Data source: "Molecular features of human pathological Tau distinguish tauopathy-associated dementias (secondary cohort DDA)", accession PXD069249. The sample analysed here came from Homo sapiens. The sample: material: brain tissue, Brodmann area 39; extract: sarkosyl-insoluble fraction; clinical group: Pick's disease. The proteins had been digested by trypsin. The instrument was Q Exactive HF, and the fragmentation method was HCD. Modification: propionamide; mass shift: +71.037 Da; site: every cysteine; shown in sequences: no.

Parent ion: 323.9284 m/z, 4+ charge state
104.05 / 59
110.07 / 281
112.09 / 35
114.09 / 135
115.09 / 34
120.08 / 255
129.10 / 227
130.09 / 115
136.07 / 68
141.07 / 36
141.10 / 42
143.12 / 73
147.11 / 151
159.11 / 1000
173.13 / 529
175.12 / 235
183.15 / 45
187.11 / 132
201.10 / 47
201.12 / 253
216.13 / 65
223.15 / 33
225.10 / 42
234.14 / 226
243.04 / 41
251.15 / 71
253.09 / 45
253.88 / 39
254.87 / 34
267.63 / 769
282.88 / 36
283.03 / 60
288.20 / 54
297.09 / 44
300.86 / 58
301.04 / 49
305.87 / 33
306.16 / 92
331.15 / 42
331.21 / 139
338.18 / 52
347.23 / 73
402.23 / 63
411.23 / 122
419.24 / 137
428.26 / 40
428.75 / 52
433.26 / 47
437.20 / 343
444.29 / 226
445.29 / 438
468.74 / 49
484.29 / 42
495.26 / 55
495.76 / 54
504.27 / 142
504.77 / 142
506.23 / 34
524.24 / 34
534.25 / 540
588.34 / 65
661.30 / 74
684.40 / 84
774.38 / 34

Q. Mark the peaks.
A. 147.11 [y1 +K]; 234.14 [y2 +S]; 347.23 [y3 +L]; 484.29 [y4 +H]; 684.40 [y6 +SL]; 411.23 [y7++ +H]; 468.74 [y8++ +D]; 504.27 [y9++ +A]; 187.11 [b2 +VS]; 129.10 [y1-H2O]; 130.09 [y1-NH3]; 216.13 [y2-H2O]; 402.23 [y7-H2O++]; 495.26 [y9-H2O++]; 159.11 [a2]; 338.18 [int HSL]; 110.07 [immonium H]; 504.77 [y9++ M+1]

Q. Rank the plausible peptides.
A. VSVADHSLHLSK
ID confidence: 0.99

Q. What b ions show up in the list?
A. b2.

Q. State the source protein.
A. Peroxiredoxin-4 (PRDX4, Q13162), residues 67 to 78.

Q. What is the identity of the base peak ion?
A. The m/z 159.11 peak is a2, meaning the first 2 residues (VS), charge 1+, minus CO.

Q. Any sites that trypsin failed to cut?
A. Count: 0.